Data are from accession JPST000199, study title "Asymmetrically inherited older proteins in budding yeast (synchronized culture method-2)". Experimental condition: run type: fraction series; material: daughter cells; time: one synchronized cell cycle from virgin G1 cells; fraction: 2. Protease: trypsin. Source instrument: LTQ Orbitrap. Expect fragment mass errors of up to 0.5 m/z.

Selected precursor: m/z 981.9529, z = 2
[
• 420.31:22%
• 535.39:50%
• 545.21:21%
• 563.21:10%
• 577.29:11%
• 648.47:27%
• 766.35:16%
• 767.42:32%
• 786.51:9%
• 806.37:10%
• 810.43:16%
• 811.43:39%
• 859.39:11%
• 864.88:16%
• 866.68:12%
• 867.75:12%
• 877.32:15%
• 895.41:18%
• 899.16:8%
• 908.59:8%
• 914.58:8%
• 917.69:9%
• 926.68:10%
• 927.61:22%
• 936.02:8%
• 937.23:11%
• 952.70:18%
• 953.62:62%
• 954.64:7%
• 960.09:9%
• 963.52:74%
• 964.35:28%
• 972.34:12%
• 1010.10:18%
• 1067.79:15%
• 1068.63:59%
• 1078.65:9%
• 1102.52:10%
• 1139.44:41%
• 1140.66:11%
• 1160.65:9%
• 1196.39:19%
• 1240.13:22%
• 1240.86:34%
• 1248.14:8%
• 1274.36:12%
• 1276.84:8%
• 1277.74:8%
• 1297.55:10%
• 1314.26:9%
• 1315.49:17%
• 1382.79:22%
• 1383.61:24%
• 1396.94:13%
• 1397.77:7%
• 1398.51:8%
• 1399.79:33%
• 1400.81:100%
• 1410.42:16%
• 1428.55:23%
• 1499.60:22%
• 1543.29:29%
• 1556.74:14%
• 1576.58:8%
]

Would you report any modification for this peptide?
Yes - carbamidomethylation on C7 and a heavy SILAC label on K17.

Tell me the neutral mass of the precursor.
1961.891 Da; that is (m/z − 1.00728) times 2.

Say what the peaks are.
b6-H2O+ = 545.21; b6+ = 563.21; y6+ = 767.42; b8-H2O+ = 806.37; y15++ = 864.88; b9-H2O+ = 877.32; b9+ = 895.41; y16++ = 908.59; y7+ = 953.62; y7+ M+1 = 954.64; y8+ = 1068.63; y9+ = 1139.44; b11+ = 1196.39; y10+ = 1240.86; y11-NH3+ = 1383.61; y11+ = 1400.81; y12+ = 1499.60; y13+ = 1556.74

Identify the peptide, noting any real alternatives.
FSDGGVC(+57.02)TADWLIDSWK(+6.02) [near certain]

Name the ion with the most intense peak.
m/z 1400.81 is assigned as y11+, that is, the last 11 residues (CTADWLIDSWK), charge 1+.

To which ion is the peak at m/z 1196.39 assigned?
The ion observed at m/z 1196.39 is b11+. It represents the first 11 residues (FSDGGVCTADW), charge 1+.